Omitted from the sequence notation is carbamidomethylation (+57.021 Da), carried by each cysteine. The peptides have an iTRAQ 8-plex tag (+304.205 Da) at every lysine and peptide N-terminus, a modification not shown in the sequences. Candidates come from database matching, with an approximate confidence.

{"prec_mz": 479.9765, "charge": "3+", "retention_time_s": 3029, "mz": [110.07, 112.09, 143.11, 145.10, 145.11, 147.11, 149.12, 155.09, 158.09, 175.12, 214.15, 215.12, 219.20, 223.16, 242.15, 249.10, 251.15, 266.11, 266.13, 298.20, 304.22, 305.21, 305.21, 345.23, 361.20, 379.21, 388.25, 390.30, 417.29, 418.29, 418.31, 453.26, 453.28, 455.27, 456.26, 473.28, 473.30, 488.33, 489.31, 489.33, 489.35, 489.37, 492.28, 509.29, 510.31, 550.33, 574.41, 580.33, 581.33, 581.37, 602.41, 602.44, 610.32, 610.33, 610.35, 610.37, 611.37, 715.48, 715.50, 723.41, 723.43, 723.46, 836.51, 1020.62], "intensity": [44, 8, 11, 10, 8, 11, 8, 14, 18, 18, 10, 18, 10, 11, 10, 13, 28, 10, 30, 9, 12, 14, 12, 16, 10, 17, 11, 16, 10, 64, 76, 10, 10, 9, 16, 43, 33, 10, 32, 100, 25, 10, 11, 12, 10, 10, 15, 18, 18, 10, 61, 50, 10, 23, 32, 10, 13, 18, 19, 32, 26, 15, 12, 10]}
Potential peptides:
* LALILHQLGR | 0.99
Mods: only the fixed ones; Chemical formula: C59[13C]7H116N19[15N]O15; Calculated mass: 1436.9134 Da; Precursor error: -4.0 ppm; Explained intensity: 34%; Backbone bonds with an ion: 8 of 9; From protein: Tetratricopeptide repeat protein 7 N-terminal domain-containing protein (TTC7B, A0ABI7Z9F3); Position in protein: 842-851; Order not fixed by the main ion series: L8-G9
Assigned peaks: 158.09 y(1)-NH3 | 175.12 y(1) | 305.21 cleaved tag | 345.23 y(3) | 379.21 internal LHQ | 390.30 a(1) | 455.27 y(4)-H2O | 456.26 y(4)-NH3 | 473.28 y(4) | 489.33 b(2) | 574.41 a(3) | 602.41 b(3) | 610.35 y(5) | 715.50 b(4) | 723.43 y(6) | 836.51 y(7) | 1020.62 y(9)

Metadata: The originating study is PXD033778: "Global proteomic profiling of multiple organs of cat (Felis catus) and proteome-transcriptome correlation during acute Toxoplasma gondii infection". The sample comes from Felis catus. Experimental condition: time: 7 days post-infection. Enzyme used for proteolysis: trypsin. Acquisition was done on TripleTOF 5600.